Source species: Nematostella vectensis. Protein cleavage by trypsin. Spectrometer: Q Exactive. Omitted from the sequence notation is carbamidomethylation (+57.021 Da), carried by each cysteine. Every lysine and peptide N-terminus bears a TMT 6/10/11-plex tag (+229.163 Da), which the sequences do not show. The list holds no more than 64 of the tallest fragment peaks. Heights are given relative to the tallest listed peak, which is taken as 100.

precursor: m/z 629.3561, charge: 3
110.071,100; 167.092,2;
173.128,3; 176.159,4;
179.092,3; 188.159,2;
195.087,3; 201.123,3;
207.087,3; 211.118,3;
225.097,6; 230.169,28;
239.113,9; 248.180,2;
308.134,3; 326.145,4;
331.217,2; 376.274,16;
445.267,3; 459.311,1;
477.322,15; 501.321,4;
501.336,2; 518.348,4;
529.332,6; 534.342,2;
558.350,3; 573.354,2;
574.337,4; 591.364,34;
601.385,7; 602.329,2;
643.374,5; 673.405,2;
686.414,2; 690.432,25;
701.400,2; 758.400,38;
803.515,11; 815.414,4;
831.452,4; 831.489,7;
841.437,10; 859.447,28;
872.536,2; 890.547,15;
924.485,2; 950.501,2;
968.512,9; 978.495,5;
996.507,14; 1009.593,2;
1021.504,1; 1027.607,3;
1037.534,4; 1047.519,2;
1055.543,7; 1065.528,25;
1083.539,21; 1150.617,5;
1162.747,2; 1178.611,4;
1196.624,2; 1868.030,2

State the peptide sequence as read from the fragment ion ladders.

At charge 3+, a precursor m/z of 629.3561 gives a neutral mass of 1885.046 Da.

y-ion series, C-terminus onward, starting at 19.018 (water plus a proton):
y1 376.274: +357.256 = K(+229.16)
y2 477.322: +101.048 = T
y3 591.364: +114.042 = N
y4 690.432: +99.068 = V
y5 803.515: +113.083 = L/I
y6 890.547: +87.032 = S
y7 1027.607: +137.060 = H
MH+ minus the last y ion: 858.45 = a gap, not read here

b series | from N-terminus | start H+ (1.007):
b2 529.332: +528.325 = perhaps L/I + W, after taking off the terminal +229.16 (order unknown)
b3 643.374: +114.042 = N
b4 758.400: +115.026 = D
b5 859.447: +101.047 = T
b6 996.507: +137.060 = H
b7 1083.539: +87.032 = S
b8 1196.624: +113.085 = L/I

These singly charged ions give only part of the sequence: <gap 528.325>NDTHSLVNTK. Each L may be isoleucine.

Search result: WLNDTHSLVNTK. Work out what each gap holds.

Gap 528.325 -> (tmt)-WL (528.326)
Its calculated mass is 1885.046 Da, and the precursor gives 1885.046.

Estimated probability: 0.99
Marked peaks: H immonium at 110.071, int(SL-28) at 173.128, int(SL) at 201.123, int(HS-18) at 207.087, int(TH-28) at 211.118, int(HS) at 225.097, intact tag at 230.169, int(TH) at 239.113, int(THS-18) at 308.134, int(THS) at 326.145, y1 at 376.274, y2-18 at 459.311, y2 at 477.322, a2 at 501.336, b2 at 529.332, y3-18 at 573.354, y3-17 at 574.337, y3 at 591.364, b3 at 643.374, y4-17 at 673.405, y4 at 690.432, b4 at 758.400, y5 at 803.515, a5 at 831.452, b5-18 at 841.437, b5 at 859.447, y6-18 at 872.536, y6 at 890.547, a6 at 968.512, b6-18 at 978.495, b6 at 996.507, y7-18 at 1009.593, y7 at 1027.607, a7 at 1055.543, b7-18 at 1065.528, b7 at 1083.539, b8-18 at 1178.611, b8 at 1196.624